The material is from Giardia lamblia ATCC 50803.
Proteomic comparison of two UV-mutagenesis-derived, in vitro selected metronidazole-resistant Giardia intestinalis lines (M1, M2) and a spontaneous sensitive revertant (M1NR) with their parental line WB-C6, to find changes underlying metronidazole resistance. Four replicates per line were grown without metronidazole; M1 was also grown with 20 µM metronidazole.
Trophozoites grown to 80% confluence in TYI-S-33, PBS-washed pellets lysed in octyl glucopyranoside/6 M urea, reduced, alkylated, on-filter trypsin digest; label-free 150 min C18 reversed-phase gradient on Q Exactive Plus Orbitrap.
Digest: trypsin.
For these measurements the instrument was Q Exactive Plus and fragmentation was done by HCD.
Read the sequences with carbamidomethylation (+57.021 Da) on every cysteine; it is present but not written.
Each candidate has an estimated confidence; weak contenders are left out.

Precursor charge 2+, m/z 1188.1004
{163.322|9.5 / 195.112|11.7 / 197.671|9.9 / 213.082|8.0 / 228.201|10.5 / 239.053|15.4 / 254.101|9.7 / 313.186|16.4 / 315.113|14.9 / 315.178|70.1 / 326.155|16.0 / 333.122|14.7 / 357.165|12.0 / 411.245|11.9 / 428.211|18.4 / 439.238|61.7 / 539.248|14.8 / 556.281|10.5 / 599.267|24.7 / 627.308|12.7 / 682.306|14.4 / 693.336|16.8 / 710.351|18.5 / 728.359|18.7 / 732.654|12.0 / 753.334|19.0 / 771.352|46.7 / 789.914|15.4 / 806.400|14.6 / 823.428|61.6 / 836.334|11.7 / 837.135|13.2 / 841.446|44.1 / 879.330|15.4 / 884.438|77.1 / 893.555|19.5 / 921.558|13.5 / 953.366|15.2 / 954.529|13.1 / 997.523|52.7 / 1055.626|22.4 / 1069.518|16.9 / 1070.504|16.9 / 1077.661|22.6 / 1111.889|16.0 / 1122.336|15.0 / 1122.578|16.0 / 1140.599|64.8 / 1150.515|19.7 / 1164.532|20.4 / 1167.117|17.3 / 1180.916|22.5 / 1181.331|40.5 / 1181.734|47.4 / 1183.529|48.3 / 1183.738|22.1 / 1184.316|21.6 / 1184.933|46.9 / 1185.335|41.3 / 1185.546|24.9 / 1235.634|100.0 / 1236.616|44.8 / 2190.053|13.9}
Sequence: QAIDQATIIDAPPMICTAIIGY, probability 90%
Modifications: only the fixed ones; Formula: C105H171N25O33S2; Calculated monoisotopic mass: 2374.1913 Da; Mass error: -2.1 ppm; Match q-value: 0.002; Protein: Ribosomal protein L3 (GL50803_0016525, A8BRZ3); Neutral mass: 2374.186 Da; Cleavage: one end was not made by the enzyme; Order not fixed by the main ion series: Q1-I3, D10-A11, P12-Y22
Ions assigned:
{163.322|9.5 ? / 195.112|11.7 ? / 197.671|9.9 ? / 213.082|8.0 ? / 228.201|10.5 ? / 239.053|15.4 ? / 254.101|9.7 ? / 313.186|16.4 b3 / 315.113|14.9 int CTA-H2O / 315.178|70.1 ? / 326.155|16.0 int PPM / 333.122|14.7 int CTA / 357.165|12.0 ? / 411.245|11.9 ? / 428.211|18.4 b4 / 439.238|61.7 int PPMI / 539.248|14.8 b5-NH3 / 556.281|10.5 b5 / 599.267|24.7 int PPMIC / 627.308|12.7 b6 / 682.306|14.4 ? / 693.336|16.8 ? / 710.351|18.5 b7-H2O / 728.359|18.7 b7 / 732.654|12.0 ? / 753.334|19.0 ? / 771.352|46.7 ? / 789.914|15.4 ? / 806.400|14.6 ? / 823.428|61.6 b8-H2O / 836.334|11.7 ? / 837.135|13.2 ? / 841.446|44.1 b8 / 879.330|15.4 ? / 884.438|77.1 ? / 893.555|19.5 ? / 921.558|13.5 ? / 953.366|15.2 ? / 954.529|13.1 b9 / 997.523|52.7 ? / 1055.626|22.4 ? / 1069.518|16.9 ? / 1070.504|16.9 ? / 1077.661|22.6 ? / 1111.889|16.0 ? / 1122.336|15.0 ? / 1122.578|16.0 b11-H2O / 1140.599|64.8 b11 / 1150.515|19.7 ? / 1164.532|20.4 ? / 1167.117|17.3 ? / 1180.916|22.5 ? / 1181.331|40.5 ? / 1181.734|47.4 ? / 1183.529|48.3 ? / 1183.738|22.1 ? / 1184.316|21.6 ? / 1184.933|46.9 ? / 1185.335|41.3 ? / 1185.546|24.9 ? / 1235.634|100.0 y11 / 1236.616|44.8 ? / 2190.053|13.9 ?}